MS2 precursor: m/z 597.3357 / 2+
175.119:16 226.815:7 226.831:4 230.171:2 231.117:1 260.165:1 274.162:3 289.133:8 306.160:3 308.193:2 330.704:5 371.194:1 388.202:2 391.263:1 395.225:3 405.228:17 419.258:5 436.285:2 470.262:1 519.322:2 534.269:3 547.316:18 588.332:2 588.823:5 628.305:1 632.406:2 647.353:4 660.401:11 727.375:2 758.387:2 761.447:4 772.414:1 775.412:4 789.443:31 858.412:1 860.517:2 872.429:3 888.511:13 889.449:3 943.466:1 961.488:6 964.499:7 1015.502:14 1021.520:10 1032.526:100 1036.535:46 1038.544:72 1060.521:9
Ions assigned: y1 175.119, y2-NH3 289.133, y2 306.160, int(QLE) 371.194, y3-NH3 388.202, a1 391.263, y3 405.228, b1 419.258, int(QLEV) 470.262, a2 519.322, y4 534.269, b2 547.316, p-H2O++ 588.332, p-NH3++ 588.823, a3 632.406, y5 647.353, b3 660.401, y6-NH3 758.387, a4 761.447, b4-NH3 772.414, y6 775.412, b4 789.443, a5 860.517, b5 888.511
Proposed peptides:
  [+304.2071]-NQLEVMR: 0.99
Mods: a TMTpro tag on the N-terminus
Formula: C44[13C]7H89N13[15N]2O15S
Mass error: +0.8 ppm
Matched intensity: 35%
Cleavages seen: 6 of 6
Measured neutral mass: 1192.657 Da

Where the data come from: The peptides result from digestion with trypsin. The instrument in this experiment was Orbitrap Fusion Lumos.